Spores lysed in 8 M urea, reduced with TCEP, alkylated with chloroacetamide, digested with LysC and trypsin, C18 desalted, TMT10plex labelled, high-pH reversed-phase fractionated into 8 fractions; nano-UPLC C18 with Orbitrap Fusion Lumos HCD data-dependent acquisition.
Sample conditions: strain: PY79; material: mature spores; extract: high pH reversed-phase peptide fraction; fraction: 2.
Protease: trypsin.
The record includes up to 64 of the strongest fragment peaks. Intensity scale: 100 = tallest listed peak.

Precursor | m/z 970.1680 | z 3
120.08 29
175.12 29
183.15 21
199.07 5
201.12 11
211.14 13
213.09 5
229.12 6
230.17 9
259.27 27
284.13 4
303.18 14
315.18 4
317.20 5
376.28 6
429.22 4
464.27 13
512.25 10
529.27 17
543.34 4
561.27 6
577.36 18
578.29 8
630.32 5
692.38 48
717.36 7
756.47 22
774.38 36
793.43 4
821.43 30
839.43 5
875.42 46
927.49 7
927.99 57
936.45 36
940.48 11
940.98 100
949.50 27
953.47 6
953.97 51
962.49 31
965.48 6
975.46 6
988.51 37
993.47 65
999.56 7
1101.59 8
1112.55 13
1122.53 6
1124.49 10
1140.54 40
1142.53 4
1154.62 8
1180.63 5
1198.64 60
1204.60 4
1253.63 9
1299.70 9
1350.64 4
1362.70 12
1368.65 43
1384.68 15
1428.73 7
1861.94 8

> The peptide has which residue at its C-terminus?
Arginine, R.

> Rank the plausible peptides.
(tmt)-SFLDENGFLDIETPILTGSTPEGAR
Chance of being right: 0.99
Other candidates: none

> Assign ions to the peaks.
Imm-F 120.08, y1 175.12, whole tag 230.17, PEG internal 284.13, y3 303.18, b1 317.20, b2 464.27, y5-NH3 512.25, y5 529.27, b3 577.36, y6 630.32, b4 692.38, y7 717.36, y8 774.38, a5 793.43, b5 821.43, y9 875.42, b7-NH3 975.46, y10 988.51, y11 1101.59, b8-NH3 1122.53, y12-H2O 1180.63, y12 1198.64, y13 1299.70, b10-NH3 1350.64, y14 1428.73

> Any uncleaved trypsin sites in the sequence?
None were missed.

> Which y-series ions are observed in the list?
y1, y3, y5, y6, y7, y8, y9, y10, y11, y12, y13 and y14.